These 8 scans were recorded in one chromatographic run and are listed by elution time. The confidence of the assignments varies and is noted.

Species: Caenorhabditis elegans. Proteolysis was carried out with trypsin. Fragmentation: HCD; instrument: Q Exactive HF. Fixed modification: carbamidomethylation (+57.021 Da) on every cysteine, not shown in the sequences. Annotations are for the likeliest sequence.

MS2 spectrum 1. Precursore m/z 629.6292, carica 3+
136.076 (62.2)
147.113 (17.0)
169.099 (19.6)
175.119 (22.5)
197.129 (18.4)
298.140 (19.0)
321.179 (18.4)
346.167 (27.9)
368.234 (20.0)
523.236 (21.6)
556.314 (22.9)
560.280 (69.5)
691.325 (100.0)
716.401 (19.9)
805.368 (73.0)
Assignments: y(1) = 147.113, y(3) = 321.179, y(5) = 523.236, y(7) = 691.325, y(7)++ = 346.167, y(8) = 805.368, internal PA = 169.099, immonium Y = 136.076
Interpretation: DGKYDLDFKNPASDSSK (90%)
Mods: none
Taxon: Caenorhabditis elegans
Measured neutral mass: 1885.866 Da

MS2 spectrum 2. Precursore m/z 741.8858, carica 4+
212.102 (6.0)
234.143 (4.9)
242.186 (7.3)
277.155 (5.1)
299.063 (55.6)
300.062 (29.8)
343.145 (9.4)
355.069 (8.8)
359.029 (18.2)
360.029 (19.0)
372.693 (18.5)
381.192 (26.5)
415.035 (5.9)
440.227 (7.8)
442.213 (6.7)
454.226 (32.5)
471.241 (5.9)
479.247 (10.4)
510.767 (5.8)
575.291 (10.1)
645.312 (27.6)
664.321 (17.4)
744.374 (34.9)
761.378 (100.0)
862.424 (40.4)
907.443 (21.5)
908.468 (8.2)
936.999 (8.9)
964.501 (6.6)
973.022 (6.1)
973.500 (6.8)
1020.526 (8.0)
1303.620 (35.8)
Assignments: y(2) = 234.143, y(5) = 479.247, y(7) = 664.321, y(8) = 761.378, y(8)++ = 381.192, y(9) = 862.424, y(13) = 1303.620, y(18)++ = 908.468, y(19)++ = 973.022, b(6) = 645.312, b(7) = 744.374, b(7)++ = 372.693, b(8) = 907.443, b(8)++ = 454.226, b(9) = 1020.526, b(9)++ = 510.767, b(10)++ = 575.291, b(17)++ = 936.999, y(19)-NH3++ = 964.501, internal PN = 212.102, internal LK = 242.186, internal YL = 277.155, internal PNM = 343.145, internal PNMV = 442.213, internal KPNM = 471.241
Interpretation: ALADHHVYLEGTLLKPNMVTPGQSSASK (90%)
Mods: none
Taxon: Caenorhabditis elegans
Measured neutral mass: 2963.514 Da

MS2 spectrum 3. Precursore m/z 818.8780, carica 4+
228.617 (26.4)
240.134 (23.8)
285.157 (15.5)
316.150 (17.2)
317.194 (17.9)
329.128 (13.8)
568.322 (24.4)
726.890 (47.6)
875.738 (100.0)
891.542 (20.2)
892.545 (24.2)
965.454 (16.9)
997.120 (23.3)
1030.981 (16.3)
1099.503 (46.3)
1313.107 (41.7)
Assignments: y(3) = 317.194, y(17)++ = 965.454, y(18)++ = 1030.981, y(19)++ = 1099.503, y(23)++ = 1313.107, y(23)+++ = 875.738, b(3) = 285.157, internal VDT = 316.150, internal PAC = 329.128
Interpretation: ANVDTFPACVHMMSNEREHLSSEALEAAR (60%)
Measured neutral mass: 3271.483 Da

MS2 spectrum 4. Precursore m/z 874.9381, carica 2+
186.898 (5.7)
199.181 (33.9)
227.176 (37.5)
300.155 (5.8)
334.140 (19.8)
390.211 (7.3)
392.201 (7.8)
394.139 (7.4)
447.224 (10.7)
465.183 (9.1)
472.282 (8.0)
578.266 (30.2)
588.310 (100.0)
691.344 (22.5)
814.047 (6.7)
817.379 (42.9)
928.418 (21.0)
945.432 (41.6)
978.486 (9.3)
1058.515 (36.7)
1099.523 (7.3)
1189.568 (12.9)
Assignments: y(4) = 390.211, y(6) = 588.310, y(9) = 817.379, y(10) = 945.432, y(11) = 1058.515, y(12) = 1189.568, b(2) = 227.176, b(6) = 691.344, y(10)-NH3 = 928.418, a(2) = 199.181, internal IAD = 300.155, internal ADF = 334.140, internal FMI = 392.201, internal IADF = 447.224, internal ADFM = 465.183
Interpretation: IIADFMIQGGDPTGTGR (90%)
Mods: none
Taxon: Caenorhabditis elegans
Measured neutral mass: 1747.862 Da

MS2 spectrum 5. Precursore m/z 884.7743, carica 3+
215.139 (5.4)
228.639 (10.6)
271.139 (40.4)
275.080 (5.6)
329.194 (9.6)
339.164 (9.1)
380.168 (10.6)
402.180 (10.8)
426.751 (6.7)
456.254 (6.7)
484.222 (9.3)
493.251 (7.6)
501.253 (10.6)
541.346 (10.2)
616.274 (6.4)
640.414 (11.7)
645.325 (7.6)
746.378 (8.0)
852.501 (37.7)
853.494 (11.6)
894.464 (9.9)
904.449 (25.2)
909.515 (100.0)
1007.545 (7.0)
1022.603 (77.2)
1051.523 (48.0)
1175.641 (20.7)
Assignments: y(3) = 329.194, y(5) = 541.346, y(6) = 640.414, y(8) = 852.501, y(8)++ = 426.751, y(9) = 909.515, y(10) = 1022.603, b(3) = 271.139, b(4) = 402.180, b(5) = 501.253, b(6) = 616.274, b(5)-NH3 = 484.222, internal NC = 275.080
Interpretation: GNVMVDPSATVGENCVIGPDVVIGPR (90%)
Mods: only the fixed ones
Taxon: Caenorhabditis elegans
Measured neutral mass: 2651.301 Da
Likely also present: NQHIPVYCGSCWVFGTTGALNDR, charge 3, m/z 884.74; its peaks: b(3) = 380.168, b(4) = 493.251, y(7) = 746.378, y(9) = 904.449, y(10) = 1051.523

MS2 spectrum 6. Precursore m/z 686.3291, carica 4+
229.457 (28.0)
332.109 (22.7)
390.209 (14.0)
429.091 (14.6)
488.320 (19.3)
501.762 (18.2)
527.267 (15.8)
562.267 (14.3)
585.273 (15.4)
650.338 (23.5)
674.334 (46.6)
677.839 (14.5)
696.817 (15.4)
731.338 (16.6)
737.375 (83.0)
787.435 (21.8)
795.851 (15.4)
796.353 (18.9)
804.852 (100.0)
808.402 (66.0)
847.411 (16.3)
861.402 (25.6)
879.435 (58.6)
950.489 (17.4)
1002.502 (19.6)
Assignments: y(6) = 650.338, y(7) = 737.375, y(8) = 808.402, y(9) = 879.435, y(10) = 950.489, b(11)++ = 696.817, b(13)++ = 804.852, b(14)++ = 861.402, b(7)-NH3 = 847.411, b(12)-H2O++ = 731.338, b(13)-H2O++ = 795.851, b(13)-NH3++ = 796.353
Interpretation: EKLCYVAHDFESELAAAASSSSLEK (90%)
Mods: only the fixed ones
Taxon: Caenorhabditis elegans
Measured neutral mass: 2741.287 Da

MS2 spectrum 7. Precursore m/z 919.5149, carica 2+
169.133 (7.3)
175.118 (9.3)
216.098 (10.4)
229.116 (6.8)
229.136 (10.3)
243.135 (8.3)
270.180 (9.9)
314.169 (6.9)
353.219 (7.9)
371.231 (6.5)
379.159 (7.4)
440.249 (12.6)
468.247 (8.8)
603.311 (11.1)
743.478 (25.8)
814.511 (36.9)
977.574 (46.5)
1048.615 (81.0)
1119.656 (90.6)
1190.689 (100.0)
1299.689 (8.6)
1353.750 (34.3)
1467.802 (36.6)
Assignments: y(1) = 175.118, y(7) = 743.478, y(8) = 814.511, y(9) = 977.574, y(10) = 1048.615, y(11) = 1119.656, y(12) = 1190.689, y(13) = 1353.750, y(14) = 1467.802, b(3) = 270.180, b(4) = 371.231, b(4)-H2O = 353.219, b(5)-NH3 = 468.247, internal TN = 216.098, internal TNY = 379.159
Interpretation: VGLTNYAAAYATGLLLAR (99%)
Mods: none
Taxon: Caenorhabditis elegans
Measured neutral mass: 1837.015 Da

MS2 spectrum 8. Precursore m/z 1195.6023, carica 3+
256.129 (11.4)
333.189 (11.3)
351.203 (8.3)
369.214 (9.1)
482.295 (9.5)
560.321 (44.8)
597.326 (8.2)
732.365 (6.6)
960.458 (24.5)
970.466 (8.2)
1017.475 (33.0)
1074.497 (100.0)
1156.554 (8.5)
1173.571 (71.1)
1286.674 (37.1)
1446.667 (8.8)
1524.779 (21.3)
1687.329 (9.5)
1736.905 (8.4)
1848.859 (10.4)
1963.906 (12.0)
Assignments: y(3) = 333.189, y(6) = 560.321, y(8) = 732.365, y(10) = 960.458, y(11) = 1017.475, y(12) = 1074.497, y(13) = 1173.571, y(14) = 1286.674, y(19) = 1848.859, b(16) = 1736.905, y(13)-NH3 = 1156.554, internal PAS = 256.129, internal IPAS = 369.214, internal PASLL = 482.295, internal PASLLD = 597.326
Interpretation: VIPASLLDESTVFHINPCGTFIVGGPMGDAGVTGR (90%)
Mods: only the fixed ones
Taxon: Caenorhabditis elegans
Measured neutral mass: 3583.785 Da